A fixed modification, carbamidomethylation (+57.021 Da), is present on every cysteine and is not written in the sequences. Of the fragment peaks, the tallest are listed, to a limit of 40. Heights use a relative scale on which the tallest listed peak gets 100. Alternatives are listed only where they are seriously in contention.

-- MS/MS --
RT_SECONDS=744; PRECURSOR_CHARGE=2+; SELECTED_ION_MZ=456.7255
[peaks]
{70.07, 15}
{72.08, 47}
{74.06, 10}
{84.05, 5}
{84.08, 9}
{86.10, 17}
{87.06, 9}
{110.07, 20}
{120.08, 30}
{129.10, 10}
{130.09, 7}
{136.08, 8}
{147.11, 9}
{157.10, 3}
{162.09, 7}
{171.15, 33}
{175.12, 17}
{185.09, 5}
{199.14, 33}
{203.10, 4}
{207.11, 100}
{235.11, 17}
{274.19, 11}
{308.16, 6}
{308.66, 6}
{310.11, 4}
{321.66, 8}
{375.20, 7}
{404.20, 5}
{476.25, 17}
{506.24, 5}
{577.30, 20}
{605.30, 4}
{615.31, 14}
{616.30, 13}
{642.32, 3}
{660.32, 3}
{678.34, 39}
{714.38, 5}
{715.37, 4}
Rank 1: YATSVSER
Match probability: 90%
Runners-up: YAMSWVR (10%)
Theoretical neutral mass: 911.4349 Da
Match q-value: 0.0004
Measured neutral mass: 911.436 Da
Order not shown by the fragments: S4-E7
Assigned peaks (best match): y(1) (175.12) | y(5) (577.30) | y(6) (678.34) | y(7)++ (375.20) | b(2) (235.11) | a(2) (207.11) | a(3) (308.16) | immonium V (72.08) | immonium T (74.06) | immonium E-H2O (84.05) | immonium Y (136.08)

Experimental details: Protease: trypsin. For these spectra the fragmentation method was HCD.